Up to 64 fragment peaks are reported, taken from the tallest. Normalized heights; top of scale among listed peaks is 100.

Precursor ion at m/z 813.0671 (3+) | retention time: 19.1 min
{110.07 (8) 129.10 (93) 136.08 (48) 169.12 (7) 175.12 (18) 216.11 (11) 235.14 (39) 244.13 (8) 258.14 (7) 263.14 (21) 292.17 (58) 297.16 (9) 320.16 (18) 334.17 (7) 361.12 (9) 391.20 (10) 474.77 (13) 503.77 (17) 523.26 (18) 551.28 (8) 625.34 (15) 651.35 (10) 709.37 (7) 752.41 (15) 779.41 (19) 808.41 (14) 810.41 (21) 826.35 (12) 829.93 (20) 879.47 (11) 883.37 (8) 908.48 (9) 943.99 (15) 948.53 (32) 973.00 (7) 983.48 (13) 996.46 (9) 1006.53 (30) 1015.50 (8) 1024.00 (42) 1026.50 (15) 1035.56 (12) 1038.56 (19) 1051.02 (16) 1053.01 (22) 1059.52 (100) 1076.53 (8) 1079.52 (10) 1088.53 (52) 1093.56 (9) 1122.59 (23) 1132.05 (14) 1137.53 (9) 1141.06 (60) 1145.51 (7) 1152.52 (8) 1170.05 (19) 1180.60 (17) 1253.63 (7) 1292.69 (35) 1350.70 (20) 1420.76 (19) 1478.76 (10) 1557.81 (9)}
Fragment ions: 1059.52 y19++; 129.10 a1; 1141.06 y20++; 292.17 a2; 136.08 imm Y; 1024.00 y18++; 1292.69 y12; 948.53 y8; 1122.59 y10; 829.93 y15++; 1420.76 y13; 779.41 y14++; 320.16 b2; 523.26 y4; 175.12 y1; 1051.02 y19-NH3++; 943.99 y17++; 752.41 y6; 1132.05 b20++; 474.77 y8++; 1035.56 y9; 879.47 y16++; 651.35 y5; 391.20 b3; 1557.81 y14; 1015.50 y18-NH3++; 110.07 imm H; 1145.51 b9
Possible sequences:
  (+57.02)-VYAC(+57.02)EVTHQGLSSPVTKSFNR (favoured, 75%)

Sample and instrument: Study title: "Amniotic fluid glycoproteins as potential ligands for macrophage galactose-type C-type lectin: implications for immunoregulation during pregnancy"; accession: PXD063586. Sample: Homo sapiens. Sample conditions: material: amniotic fluid. The protease here was trypsin. The instrument in this experiment was Orbitrap Exploris 480.